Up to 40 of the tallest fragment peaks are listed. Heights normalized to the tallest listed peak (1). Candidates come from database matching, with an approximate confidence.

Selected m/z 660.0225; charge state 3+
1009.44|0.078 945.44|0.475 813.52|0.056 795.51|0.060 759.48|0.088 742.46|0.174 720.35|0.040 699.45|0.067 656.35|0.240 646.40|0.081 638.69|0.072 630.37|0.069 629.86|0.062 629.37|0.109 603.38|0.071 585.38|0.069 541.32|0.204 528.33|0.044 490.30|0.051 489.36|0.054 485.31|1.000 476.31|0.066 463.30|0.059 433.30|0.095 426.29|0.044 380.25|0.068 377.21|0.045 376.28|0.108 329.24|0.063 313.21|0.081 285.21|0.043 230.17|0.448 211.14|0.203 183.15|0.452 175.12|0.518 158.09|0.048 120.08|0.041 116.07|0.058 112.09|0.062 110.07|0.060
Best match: [+229.1629]-M[+15.9949]LDDSSDPILTTIRR
Confidence: confident
Next best: none found
Molecular formula: C80[13C]4H145N22[15N]O29S; Theoretical neutral mass: 1977.0404 Da; Protein: Glycogen [starch] synthase, muscle (Gys1, Q9Z1E4); Neutral mass: 1977.046 Da; Specificity: one end was not made by the enzyme
Interpreted peaks: y8++ 485.31, y1+ 175.12, b7-CH4SO+ 945.44, int. PI-CO 183.15, whole tag 230.17, b4-CH4SO+ 656.35, b3-CH4SO+ 541.32, int. PI 211.14, y6-NH3+ 742.46, y5-NH3+ 629.37, y6+ 759.48, y2-H2O+ 313.21, y5+ 646.40, b7+ 1009.44, parent-CH4SO+++ 638.69, y11++ iso1 630.37, y6++ 380.25, y8-H2O++ 476.31, immonium R-NH3 112.09, y11++ 629.86, y1-NH3+ 158.09, b1+ 377.21, y3-H2O+ 426.29, y4-NH3+ 528.33, b4+ 720.35

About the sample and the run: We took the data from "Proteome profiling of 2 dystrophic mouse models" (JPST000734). The sample analysed here came from Mus musculus. Sample conditions: strain: C57BL/6 background; material: tibialis anterior muscle; health: mixed: healthy and Duchenne muscular dystrophy models; multiplexed genotypes: wild type, mdx, mdx52 (3 mice each); fraction: IEF fraction 41. Digestion: trypsin. Peptides were fragmented with HCD and the spectra were recorded on Q Exactive.